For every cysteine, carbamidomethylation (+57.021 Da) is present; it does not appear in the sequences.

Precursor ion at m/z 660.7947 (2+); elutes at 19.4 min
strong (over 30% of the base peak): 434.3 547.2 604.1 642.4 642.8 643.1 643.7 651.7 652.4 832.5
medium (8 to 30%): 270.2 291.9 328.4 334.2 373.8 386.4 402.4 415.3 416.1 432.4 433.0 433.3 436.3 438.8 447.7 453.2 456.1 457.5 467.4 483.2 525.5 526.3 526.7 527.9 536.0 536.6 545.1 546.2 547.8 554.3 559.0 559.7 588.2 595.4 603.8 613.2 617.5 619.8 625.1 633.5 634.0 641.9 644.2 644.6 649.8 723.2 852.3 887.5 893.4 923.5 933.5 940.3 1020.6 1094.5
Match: ANDSTGNNISGDR (almost certain)
Mods: none
Monoisotopic mass: 1319.5702 Da
Precursor error: +3.5 ppm
Share of listed intensity explained: 29%
Bond coverage: 5 of 12
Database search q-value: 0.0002
Observed mass: 1319.575 Da
Residues the ladder does not order: A1-D3, G6-N8, S10-R13
Matched peaks: y4 at 434.3; y9²⁺ at 467.4; y5 at 547.2; b7-H2O at 642.4; p-H2O²⁺ at 651.7; y8 at 832.5; b9 at 887.5; y9 at 933.5; y10 at 1020.6

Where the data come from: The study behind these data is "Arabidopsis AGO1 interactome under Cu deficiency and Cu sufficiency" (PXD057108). Sampled organism(s): Arabidopsis thaliana. The study searches for proteins interacting with ARGONAUTE 1 (AGO1) in Arabidopsis seedlings grown under copper deficiency or copper sufficiency. Twin-Strep-tagged AGO1 complexes from independent transgenic lines were affinity purified and identified by tandem MS, with a TST-GFP line as a control for nonspecific binding. Sample details: strain: Col-0; material: seedlings; time: 12 days growth; extract: Strep-Tactin affinity purification of TST-AGO1 complexes. Enzymatic digestion was performed using trypsin. Spectra were acquired by CID fragmentation; the instrument was Orbitrap Fusion. Expect fragment mass errors of up to 0.5 m/z.